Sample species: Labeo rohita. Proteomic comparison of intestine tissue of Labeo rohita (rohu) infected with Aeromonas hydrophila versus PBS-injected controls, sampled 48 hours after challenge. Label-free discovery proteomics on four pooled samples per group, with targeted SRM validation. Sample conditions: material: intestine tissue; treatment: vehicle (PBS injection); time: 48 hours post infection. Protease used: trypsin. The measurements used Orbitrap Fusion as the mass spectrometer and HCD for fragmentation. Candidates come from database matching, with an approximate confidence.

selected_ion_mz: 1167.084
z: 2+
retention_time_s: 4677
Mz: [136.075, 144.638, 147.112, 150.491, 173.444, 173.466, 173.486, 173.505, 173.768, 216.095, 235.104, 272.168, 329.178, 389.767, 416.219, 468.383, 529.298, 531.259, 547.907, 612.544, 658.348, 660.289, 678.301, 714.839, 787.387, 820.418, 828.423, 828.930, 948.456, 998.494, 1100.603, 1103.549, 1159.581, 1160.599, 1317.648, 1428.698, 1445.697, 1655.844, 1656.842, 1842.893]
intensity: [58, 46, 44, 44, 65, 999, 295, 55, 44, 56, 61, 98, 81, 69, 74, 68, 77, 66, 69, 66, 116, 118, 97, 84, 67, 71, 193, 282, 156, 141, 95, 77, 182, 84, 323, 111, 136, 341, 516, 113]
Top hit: YASGLGEPLQGTGTTLEELGSPR
Conf.: 90%
Theoretical neutral mass: 2332.1547 Da | Matched intensity: 57% | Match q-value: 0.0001 | Protein's organism: Labeo rohita | Neutral mass: 2332.153 Da
Peak assignments: imm(Y) (136.075) | internal ASG (216.095) | b2 (235.104) | y2 (272.168) | internal ASGL (329.178) | y4 (416.219) | y5 (529.298) | b6-H2O (531.259) | y6 (658.348) | b7-H2O (660.289) | b7 (678.301) | y14-NH3++ (714.839) | y7 (787.387) | y16++ (828.423) | y16++ isotope (828.930) | b10-H2O (998.494) | y11 (1159.581) | y13 (1317.648) | y14-NH3 (1428.698) | y14 (1445.697) | y16 (1655.844) | y16 isotope (1656.842)